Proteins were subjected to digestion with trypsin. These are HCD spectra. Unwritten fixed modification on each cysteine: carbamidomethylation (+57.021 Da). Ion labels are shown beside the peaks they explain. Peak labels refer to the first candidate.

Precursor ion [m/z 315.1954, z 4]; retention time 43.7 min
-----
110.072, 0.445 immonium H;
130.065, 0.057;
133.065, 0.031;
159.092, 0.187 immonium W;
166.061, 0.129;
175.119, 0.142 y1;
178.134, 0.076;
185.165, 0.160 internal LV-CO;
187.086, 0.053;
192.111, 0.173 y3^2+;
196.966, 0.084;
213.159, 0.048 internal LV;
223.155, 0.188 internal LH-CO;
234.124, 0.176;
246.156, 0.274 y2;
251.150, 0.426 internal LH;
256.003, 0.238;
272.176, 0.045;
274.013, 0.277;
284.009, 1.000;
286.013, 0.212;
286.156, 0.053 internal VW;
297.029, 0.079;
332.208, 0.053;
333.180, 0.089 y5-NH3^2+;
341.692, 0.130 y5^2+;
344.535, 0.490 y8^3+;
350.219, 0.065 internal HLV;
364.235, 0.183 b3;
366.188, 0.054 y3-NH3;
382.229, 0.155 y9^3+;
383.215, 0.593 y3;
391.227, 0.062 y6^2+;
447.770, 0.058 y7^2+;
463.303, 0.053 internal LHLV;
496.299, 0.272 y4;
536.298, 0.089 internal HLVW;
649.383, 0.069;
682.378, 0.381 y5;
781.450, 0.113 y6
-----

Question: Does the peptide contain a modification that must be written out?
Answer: Modifications to report: none.

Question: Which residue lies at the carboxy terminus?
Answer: Arginine (R)

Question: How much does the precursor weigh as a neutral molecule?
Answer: Evaluating 4 × (m/z − 1.00728) gives 1256.752 Da.

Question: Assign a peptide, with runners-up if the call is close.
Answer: LLHLVWIHAR [confident]

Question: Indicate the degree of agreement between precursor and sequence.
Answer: We calculate m/z 315.1949, so the error is +1.5 ppm.

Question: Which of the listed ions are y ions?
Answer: y1, y2, y3, y4, y5, y6, y7, y8 and y9.

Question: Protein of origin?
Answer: Ubiquitin carboxyl-terminal hydrolase 27 (USP27X, A6NNY8), residues 146 to 155.

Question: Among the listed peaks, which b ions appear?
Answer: b3.